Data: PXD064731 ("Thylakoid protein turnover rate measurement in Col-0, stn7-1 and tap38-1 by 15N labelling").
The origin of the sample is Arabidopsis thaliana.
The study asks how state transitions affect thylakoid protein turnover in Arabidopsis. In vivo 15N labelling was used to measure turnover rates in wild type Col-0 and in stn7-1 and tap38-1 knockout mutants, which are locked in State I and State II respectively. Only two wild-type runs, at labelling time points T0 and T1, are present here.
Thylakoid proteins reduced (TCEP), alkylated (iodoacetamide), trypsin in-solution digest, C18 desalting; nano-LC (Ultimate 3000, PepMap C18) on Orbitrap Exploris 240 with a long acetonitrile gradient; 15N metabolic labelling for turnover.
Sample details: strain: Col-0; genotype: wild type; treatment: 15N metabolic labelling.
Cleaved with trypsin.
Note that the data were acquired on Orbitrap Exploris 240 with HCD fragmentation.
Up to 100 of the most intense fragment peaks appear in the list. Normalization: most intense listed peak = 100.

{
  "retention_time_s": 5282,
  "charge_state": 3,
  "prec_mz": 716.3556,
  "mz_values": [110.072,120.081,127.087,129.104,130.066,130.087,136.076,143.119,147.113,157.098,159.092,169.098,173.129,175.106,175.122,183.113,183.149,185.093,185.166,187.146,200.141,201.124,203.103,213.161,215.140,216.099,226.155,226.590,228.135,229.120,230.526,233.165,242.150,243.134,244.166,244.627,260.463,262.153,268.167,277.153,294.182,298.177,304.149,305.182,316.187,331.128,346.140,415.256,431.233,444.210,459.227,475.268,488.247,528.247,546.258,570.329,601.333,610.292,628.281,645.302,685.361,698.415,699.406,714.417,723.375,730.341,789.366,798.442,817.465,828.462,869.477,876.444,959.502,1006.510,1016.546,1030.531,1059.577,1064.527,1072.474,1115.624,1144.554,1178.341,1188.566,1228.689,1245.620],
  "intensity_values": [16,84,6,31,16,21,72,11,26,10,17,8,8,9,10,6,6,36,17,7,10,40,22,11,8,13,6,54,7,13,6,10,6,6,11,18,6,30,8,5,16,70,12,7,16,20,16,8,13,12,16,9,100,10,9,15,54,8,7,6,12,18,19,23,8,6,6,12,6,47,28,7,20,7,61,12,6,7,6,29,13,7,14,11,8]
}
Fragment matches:
136.076  Imm-Y
175.122  y1
244.627  y4++
262.153  y2
331.128  internal-SQD
346.140  b3
431.233  a4
444.210  internal-LSQD
459.227  b4
488.247  y4
528.247  b5-H2O
546.258  b5
601.333  y5
714.417  y6
828.462  y7
959.502  y8
1030.531  y9
1188.566  b11
1245.620  y11
Ranked matches:
1. [Gln->pyro-Glu]-QAYLSQDLTNAMNILPESR - 0.99
Modifications: cyclisation to pyroglutamate on the N-terminus
Molecular formula: C92H147N25O32S
Calculated mass: 2146.0365 Da
Mass error: +4.0 ppm
Bonds covered: 12 of 18
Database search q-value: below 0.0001
Precursor neutral mass: 2146.045 Da
Likely interfering peptide: TTLVFALDYLFK (2+, m/z 715.91): y1 147.113, b2 203.103, y2 294.182, b3 316.187, b4 415.256, y4 570.329, y5 685.361, y6 798.442, y7 869.477, y8 1016.546, y9 1115.624